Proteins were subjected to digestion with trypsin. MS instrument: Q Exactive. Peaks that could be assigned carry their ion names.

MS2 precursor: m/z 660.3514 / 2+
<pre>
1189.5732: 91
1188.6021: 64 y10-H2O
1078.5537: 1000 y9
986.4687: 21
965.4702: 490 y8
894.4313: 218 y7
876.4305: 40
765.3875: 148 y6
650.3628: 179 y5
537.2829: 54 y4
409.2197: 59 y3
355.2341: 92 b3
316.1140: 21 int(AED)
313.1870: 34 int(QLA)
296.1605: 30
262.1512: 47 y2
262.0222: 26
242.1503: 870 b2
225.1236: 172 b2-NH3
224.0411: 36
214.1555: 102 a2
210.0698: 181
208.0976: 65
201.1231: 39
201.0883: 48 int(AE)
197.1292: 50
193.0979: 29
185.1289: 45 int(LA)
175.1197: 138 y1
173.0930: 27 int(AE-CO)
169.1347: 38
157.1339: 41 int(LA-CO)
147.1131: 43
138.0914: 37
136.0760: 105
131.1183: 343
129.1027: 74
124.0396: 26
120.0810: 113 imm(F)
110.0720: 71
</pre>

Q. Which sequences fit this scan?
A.
* IQLAEDLQFSR | 0.99

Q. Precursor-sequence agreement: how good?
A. Compared with the calculated m/z (660.3513), the error amounts to +0.1 ppm.

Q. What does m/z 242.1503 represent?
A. It is b2 at m/z 242.1503: the first 2 residues (IQ), charge 1+.

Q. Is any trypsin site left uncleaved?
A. No site was missed.